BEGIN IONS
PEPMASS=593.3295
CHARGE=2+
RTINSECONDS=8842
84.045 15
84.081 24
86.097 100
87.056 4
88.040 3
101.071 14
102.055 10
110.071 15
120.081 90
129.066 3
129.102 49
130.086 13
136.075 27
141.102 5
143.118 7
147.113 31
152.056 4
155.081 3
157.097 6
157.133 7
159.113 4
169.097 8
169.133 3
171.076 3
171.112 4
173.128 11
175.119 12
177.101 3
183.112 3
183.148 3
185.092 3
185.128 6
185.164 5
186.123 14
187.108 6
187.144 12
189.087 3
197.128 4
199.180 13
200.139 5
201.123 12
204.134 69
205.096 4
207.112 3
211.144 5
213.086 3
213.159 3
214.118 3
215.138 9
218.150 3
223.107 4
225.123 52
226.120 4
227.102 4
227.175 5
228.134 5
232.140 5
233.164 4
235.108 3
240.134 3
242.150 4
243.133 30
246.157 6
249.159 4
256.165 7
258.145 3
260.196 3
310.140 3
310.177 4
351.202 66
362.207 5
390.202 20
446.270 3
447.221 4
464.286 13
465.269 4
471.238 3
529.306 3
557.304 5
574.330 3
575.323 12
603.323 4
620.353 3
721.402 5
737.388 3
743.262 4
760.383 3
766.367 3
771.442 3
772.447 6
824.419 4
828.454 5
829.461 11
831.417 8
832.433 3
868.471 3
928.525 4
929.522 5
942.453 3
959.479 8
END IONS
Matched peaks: 86.097 L/I immonium | 84.045 E-18 immonium | 101.071 Q immonium | 199.180 a2 | 175.119 y1 | 102.055 E immonium | 831.417 y7 | 959.479 y8 | 227.175 b2 | 471.238 y8-18(2+) | 760.383 y6 | 942.453 y8-17 | 88.040 D immonium
Rank 1: LIQADEDLLR
Probability: 90%
Mods: none
Mass error: +3.7 ppm
Intensity explained: 19%
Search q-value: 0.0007
Source protein: NME/NM23 nucleoside diphosphate kinase 2a isoform X1 (nme2a, A0A8M9QIK4)
Species: Danio rerio
Measured neutral mass: 1184.644 Da
Order not fixed by the main ion series: D5-L9

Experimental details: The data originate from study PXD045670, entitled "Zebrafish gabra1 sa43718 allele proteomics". Derived from Danio rerio. Proteomics of whole brain homogenates from zebrafish larvae carrying the gabra1 sa43718 nonsense allele compared with wildtype siblings. Pools of nine brains per genotype with two biological replicates were analysed to find proteins with abnormal expression after loss of gabra1 function. Recorded for this sample: material: whole brain homogenate. The peptides result from digestion with trypsin. Data acquired on Q Exactive.